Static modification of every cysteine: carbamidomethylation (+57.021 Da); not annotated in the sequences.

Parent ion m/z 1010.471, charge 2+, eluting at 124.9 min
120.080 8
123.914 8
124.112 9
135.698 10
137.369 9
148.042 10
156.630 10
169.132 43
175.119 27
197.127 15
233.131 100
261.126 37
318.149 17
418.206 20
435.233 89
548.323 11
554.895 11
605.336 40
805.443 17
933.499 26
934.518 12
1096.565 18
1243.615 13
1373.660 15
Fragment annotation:
175.119,y1
435.233,y3
548.323,y4
605.336,y5
805.443,y7
933.499,y8
1096.565,y9
261.126,b2
318.149,b3
418.206,y3-NH3
197.127,b2-CH4SO
233.131,a2
120.080,imm F
Interpretation: M[Oxidation]IGNSEEFYQSLGLPYR, high, 99%
Modifications: oxidation on M1; Molecular formula: C90H134N22O29S; Calculated mass: 2018.9408 Da; Explained intensity: 74%; Bonds covered: 9 of 16; Protein: serine--tRNA ligase (DASC09_045240, A0AAV5QRX1); Position in protein: 319-335; Precursor neutral mass: 2018.927 Da; Residues the ladder does not order: M1-I2, N4-F8, S11-L12, P15-Y16

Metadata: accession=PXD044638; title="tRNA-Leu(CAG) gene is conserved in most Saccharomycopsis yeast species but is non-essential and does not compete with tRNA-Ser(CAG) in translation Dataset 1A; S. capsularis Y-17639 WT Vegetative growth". organism=Saccharomycopsis capsularis. Experimental condition: strain: NRRL Y-17639; genotype: wild type; material: cells; medium: YPD agar; time: vegetative growth, 3 days. Peptides were generated by digestion with trypsin. Fragmentation: HCD; instrument: Q Exactive.